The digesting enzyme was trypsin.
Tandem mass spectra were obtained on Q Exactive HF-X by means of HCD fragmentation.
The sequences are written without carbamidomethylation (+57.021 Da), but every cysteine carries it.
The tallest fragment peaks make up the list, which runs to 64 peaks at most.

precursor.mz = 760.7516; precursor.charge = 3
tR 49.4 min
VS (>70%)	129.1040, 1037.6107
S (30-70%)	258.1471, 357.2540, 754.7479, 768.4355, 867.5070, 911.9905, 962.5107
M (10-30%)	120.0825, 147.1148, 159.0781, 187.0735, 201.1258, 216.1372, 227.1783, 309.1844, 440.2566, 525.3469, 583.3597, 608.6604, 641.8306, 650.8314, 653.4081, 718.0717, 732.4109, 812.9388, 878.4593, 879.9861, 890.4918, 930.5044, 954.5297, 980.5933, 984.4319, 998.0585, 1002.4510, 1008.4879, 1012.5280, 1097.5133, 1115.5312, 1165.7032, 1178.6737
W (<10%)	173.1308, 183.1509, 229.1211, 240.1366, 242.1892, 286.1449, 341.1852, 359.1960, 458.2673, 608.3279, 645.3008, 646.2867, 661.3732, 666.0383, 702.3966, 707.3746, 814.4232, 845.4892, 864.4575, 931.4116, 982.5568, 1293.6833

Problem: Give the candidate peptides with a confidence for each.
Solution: {"TGVVTPTAIM[Oxidation]DPVHLAGTTVQR": "99%"}

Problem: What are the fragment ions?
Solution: y6 at 661.3732 | y7 at 732.4109 | y8 at 845.4892 | y9 at 982.5568 | y11 at 1178.6737 | y15 2+ at 812.9388 | y17 2+ at 911.9905 | y18 2+ at 962.5107 | b2 at 159.0781 | b3 at 258.1471 | b5 at 458.2673 | y17-CH4SO 2+ at 879.9861 | b3-H2O at 240.1366 | b5-H2O at 440.2566 | parent-H2O 3+ at 754.7479 | int. GTTV at 359.1960 | int. PTAIM[Oxidation]D at 645.3008